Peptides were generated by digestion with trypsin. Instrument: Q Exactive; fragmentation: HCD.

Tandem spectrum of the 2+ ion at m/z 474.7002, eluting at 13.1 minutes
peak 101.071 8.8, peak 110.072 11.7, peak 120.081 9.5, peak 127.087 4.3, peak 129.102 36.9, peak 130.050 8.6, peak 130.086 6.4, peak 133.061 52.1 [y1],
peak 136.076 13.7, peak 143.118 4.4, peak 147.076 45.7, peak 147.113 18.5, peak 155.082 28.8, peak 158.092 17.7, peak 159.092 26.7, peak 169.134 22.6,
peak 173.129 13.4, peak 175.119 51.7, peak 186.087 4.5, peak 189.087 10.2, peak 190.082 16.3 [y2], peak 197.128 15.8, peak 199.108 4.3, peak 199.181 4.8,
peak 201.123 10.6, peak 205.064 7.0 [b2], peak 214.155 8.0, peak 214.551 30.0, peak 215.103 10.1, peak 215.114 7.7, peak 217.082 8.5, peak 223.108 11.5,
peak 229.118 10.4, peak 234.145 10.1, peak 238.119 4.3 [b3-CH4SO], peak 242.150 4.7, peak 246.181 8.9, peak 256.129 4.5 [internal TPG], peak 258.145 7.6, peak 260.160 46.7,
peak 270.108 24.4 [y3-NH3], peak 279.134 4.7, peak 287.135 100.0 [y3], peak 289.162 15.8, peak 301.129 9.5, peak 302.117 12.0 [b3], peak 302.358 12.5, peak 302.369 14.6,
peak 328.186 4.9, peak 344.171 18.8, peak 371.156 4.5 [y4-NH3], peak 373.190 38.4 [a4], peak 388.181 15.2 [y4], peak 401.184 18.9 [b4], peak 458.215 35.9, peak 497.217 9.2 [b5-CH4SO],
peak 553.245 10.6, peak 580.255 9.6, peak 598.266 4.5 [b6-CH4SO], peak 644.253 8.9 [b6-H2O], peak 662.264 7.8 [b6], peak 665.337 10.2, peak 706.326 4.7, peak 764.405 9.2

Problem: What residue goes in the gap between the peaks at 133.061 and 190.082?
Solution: The gap amounts to 57.021; the matching residue is glycine (G) at residue mass 57.021.

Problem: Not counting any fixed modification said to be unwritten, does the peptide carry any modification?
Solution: Yes, the peptide bears oxidation on M1 and carbamidomethylation on C5.

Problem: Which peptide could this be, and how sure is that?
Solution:
- M(+15.99)GPVC(+57.02)TPGN: 99%

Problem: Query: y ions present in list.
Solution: y1, y2, y3 and y4.

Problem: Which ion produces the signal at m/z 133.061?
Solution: m/z 133.061: y1, the last residue (N), charge 1+.

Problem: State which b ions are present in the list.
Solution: b2, b3, b4 and b6.

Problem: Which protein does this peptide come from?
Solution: Major outer membrane protein (NCTC12000_03173, A0A378K8U5), residues 23 to 31; it is shared, with other genes numbering 20.